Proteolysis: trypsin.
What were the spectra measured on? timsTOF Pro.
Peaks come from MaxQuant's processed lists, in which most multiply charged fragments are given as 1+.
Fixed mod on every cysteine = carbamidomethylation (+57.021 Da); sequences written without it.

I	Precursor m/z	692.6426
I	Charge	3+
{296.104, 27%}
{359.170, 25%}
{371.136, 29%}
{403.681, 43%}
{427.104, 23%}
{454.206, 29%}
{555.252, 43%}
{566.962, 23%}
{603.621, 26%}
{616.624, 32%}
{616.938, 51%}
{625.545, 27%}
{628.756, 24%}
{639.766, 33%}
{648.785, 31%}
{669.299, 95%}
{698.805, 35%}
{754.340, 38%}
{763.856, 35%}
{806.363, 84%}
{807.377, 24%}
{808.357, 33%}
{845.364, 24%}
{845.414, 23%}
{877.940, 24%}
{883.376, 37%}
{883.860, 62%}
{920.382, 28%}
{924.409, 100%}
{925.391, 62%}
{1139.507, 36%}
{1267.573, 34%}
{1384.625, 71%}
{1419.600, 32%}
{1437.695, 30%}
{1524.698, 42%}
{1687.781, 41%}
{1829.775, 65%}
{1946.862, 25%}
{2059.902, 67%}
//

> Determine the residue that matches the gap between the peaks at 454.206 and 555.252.
The gap equals 101.046 and corresponds to threonine (T), which has a residue mass of 101.048.

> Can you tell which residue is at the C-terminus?
Lysine (K).

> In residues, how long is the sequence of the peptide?
Length: 15 residues.

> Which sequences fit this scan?
EVCYKEQFWHNTCFK [almost certain, 99%]

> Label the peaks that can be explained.
y13^2+ at 924.409; y5 at 669.299; y6 at 806.363; y13-H2O at 1829.775; y6^2+ at 403.681; y4 at 555.252; y11 at 1524.698; y12 at 1687.781; y11-NH3^2+ at 754.340; b13-NH3^2+ at 883.376; y8 at 1139.507; y10^2+ at 698.805; y9 at 1267.573; b3-H2O at 371.136; y3 at 454.206; b7-NH3 at 920.382; y14 at 1946.862